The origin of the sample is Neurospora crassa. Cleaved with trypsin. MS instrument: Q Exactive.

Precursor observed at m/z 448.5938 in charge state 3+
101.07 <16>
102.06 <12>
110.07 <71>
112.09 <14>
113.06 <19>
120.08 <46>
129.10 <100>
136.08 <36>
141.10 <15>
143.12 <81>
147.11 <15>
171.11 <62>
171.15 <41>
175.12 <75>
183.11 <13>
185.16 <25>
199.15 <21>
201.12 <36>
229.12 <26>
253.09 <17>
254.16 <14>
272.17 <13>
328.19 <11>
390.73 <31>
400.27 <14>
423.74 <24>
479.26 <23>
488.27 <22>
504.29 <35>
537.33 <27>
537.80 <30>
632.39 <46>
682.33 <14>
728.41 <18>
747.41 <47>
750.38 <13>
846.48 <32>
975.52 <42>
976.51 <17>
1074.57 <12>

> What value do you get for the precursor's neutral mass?
Multiplying (m/z − 1.00728) by 3 gives a neutral mass of 1342.760 Da.

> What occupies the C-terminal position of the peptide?
The residue is arginine (R).

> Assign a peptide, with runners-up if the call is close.
VAVVEVDKSNKR
Probability correct: 0.99
Also possible: none close

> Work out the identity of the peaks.
immonium E 102.06
immonium R-NH3 112.09
a2 143.12
b2 171.11
int(VV-CO) 171.15
y1 175.12
int(VV) 199.15
int(VE-CO) 201.12
int(VE) 229.12
int(VVE) 328.19
y7^2+ 423.74
y8-H2O^2+ 479.26
y8^2+ 488.27
y4 504.29
y9^2+ 537.80
y5 632.39
y6 747.41
y7 846.48
y8 975.52

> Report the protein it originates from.
rRNA biogenesis protein RRP5 (NCU06272, Q7SB69), residues 1183 to 1194.

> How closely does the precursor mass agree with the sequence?
The computed m/z is 448.5929; the error is therefore +2.0 ppm.